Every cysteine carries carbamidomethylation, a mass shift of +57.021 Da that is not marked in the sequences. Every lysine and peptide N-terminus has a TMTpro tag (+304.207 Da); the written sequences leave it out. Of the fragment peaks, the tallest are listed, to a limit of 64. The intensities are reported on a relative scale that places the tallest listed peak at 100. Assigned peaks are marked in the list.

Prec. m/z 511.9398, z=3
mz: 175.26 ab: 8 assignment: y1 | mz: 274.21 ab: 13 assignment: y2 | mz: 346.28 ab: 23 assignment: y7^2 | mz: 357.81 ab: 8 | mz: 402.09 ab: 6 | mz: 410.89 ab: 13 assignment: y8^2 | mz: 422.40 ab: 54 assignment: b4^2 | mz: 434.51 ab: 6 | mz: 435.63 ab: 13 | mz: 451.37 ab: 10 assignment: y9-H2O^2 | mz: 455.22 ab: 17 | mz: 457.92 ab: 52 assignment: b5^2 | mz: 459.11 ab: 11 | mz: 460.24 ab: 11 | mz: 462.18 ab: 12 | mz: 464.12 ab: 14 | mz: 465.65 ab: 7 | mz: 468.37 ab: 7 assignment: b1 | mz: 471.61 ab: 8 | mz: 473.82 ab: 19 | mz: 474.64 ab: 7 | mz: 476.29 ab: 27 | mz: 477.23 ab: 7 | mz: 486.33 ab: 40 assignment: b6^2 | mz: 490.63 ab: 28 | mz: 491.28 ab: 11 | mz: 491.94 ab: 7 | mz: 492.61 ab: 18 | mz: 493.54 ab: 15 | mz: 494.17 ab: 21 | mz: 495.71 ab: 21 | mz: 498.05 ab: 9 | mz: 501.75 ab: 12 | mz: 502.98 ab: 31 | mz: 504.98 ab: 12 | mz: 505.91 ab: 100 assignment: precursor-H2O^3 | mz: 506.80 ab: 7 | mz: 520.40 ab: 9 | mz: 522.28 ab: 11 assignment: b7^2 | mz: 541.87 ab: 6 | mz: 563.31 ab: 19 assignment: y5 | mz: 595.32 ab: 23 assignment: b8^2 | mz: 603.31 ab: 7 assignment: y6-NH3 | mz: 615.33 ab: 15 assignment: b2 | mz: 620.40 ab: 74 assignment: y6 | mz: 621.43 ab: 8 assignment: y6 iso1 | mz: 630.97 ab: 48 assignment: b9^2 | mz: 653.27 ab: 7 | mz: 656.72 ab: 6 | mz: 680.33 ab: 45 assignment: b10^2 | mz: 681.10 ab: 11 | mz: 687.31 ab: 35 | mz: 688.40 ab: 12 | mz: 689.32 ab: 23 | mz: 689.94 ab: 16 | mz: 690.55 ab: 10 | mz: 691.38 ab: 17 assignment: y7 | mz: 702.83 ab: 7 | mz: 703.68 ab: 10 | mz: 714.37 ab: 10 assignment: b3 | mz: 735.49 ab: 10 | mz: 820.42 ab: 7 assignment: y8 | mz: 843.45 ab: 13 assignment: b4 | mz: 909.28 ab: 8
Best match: YFVEAGAM[+15.9949]AVR - 99%
Formula: C63[13C]7H109N15[15N]2O19S; Monoisotopic mass: 1532.7982 Da; Error: -0.4 ppm; Share of listed intensity explained: 54%; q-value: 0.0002; Taxon: Homo sapiens; Residues the ladder does not order: none

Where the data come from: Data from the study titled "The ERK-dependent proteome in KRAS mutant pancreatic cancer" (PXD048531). Organism: Homo sapiens. Sample conditions: material: cultured cells; health: pancreatic ductal adenocarcinoma (KRAS mutant); extract: total peptides (global proteome); multiplexed conditions: SCH772984 1 uM vs vehicle (DMSO), 1 h and 24 h; fraction: 8. Digestion enzyme: trypsin. Spectra from Orbitrap Fusion Lumos, fragmentation method CID. Low-resolution MS/MS; allow 0.5 m/z on fragment masses.